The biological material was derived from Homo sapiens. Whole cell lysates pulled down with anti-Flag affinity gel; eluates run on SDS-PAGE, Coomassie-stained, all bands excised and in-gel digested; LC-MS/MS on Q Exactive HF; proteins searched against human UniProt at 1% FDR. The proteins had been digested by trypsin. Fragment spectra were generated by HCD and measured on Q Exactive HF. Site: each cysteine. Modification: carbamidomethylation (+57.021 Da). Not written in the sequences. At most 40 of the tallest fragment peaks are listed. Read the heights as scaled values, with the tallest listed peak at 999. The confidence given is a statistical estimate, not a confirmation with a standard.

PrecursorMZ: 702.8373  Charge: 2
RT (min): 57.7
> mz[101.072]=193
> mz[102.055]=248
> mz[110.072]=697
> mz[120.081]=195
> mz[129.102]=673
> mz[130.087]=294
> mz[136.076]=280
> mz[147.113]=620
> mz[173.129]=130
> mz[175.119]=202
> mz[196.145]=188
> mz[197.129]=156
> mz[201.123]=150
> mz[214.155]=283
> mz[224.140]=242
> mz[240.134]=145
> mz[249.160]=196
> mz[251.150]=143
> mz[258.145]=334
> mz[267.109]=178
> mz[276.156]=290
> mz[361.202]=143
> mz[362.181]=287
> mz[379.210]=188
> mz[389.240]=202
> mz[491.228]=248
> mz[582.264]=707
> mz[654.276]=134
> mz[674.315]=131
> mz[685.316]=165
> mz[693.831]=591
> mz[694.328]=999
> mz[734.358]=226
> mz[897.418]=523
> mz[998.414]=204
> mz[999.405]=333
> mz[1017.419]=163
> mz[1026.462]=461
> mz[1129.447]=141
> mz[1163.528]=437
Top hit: QLHEYSEELEK
Confidence: 99%
Modifications: none; Taxon: Homo sapiens; Observed mass: 1403.660 Da
Fragment annotation: 147.113 y_1 +K; 276.156 y_2 +E; 389.240 y_3 +L; 734.358 y_6 +SEE; 897.418 y_7 +Y; 1026.462 y_8 +E; 1163.528 y_9 +H; 582.264 y_9(2+); 379.210 b_3 +QLH; 129.102 y_1-H2O; 130.087 y_1-NH3; 258.145 y_2-H2O; 224.140 b_2-H2O; 361.202 b_3-H2O; 362.181 b_3-NH3; 491.228 b_4-NH3; 998.414 b_8-H2O; 999.405 b_8-NH3; 101.072 a_1; 214.155 a_2; 693.831 precursor-H2O(2+); 694.328 precursor-NH3(2+); 251.150 LH internal; 267.109 HE internal; 102.055 immonium E; 110.072 immonium H; 136.076 immonium Y